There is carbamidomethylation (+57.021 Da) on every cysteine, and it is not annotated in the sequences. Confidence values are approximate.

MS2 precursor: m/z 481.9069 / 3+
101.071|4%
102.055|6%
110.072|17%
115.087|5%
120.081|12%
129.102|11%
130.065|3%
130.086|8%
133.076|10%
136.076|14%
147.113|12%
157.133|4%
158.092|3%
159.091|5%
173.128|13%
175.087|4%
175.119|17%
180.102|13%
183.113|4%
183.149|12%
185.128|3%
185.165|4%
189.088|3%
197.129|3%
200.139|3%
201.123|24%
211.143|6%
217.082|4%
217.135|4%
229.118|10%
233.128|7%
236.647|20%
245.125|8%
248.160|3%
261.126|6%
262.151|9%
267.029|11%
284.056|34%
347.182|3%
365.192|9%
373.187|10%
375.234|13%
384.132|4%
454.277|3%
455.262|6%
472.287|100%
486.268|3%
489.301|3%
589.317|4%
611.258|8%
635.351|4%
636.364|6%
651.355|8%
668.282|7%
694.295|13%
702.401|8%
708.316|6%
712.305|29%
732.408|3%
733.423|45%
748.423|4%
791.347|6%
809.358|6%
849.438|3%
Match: NIHMDTPYPISR (prob. 0.99)
Modifications: none
Molecular formula: C63H98N18O19S
Bonds covered: 8 of 11
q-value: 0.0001
Observed mass: 1442.699 Da
Stretches of unproven order: N1-H3, M4-D5
Identified fragments: 175.119 y1 | 262.151 y2 | 375.234 y3 | 472.287 y4 | 236.647 y4 2+ | 635.351 y5 | 732.408 y6 | 365.192 b3 | 611.258 b5 | 712.305 b6 | 809.358 b7 | 158.092 y1-NH3 | 245.125 y2-NH3 | 454.277 y4-H2O | 455.262 y4-NH3 | 347.182 b3-H2O | 694.295 b6-H2O | 791.347 b7-H2O | 200.139 a2 | 173.128 int IS-CO | 183.113 int IS-H2O | 183.149 int PI-CO | 189.088 int DT-CO | 201.123 int IS | 211.143 int PI | 217.082 int DT | 384.132 int HMD | 110.072 imm H | 136.076 imm Y

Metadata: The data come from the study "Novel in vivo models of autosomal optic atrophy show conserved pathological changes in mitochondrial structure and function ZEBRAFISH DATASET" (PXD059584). Taxon: Danio rerio. The sample: material: larval heads. The digestion used trypsin. The data come from Q Exactive. Charge deconvolution was applied to those fragments whose charge was readable.